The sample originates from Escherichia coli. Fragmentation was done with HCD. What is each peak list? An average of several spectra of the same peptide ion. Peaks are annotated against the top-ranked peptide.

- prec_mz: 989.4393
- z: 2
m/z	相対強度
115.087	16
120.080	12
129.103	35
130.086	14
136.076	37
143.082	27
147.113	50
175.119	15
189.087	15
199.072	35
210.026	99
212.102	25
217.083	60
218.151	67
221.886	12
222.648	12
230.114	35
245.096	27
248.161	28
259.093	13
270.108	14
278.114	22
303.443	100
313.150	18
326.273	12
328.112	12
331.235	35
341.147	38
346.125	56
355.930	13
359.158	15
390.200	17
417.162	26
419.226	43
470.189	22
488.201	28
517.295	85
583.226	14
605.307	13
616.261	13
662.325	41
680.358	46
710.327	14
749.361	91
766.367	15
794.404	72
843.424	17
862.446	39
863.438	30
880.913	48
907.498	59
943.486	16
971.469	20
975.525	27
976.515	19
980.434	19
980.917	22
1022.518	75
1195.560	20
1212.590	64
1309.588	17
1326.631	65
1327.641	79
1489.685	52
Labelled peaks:
517.295,y5
218.151,y2
346.125,SEE internal
147.113,y1
680.358,y6
341.147,b4-H2O
136.076,Imm-Y
129.103,y1-H2O
331.235,y3
230.114,b3
488.201,b5
143.082,b2
417.162,ASEE internal
212.102,b3-H2O
470.189,b5-H2O
1195.560,y10-H2O
980.434,precursor-H2O(2+)
115.087,a2
359.158,b4
130.086,y1-NH3
583.226,YNW(kyn)D internal
328.112,SEE-H2O internal
Shortlist: {"AASEEYNW(kyn)DLDYGEIAK": "99%"}
Formula: C87H124N20O33
Calculated mass: 1976.8640 Da
Bond coverage: 9 of 16
Order not fixed by the main ion series: Y6-D11, G13-E14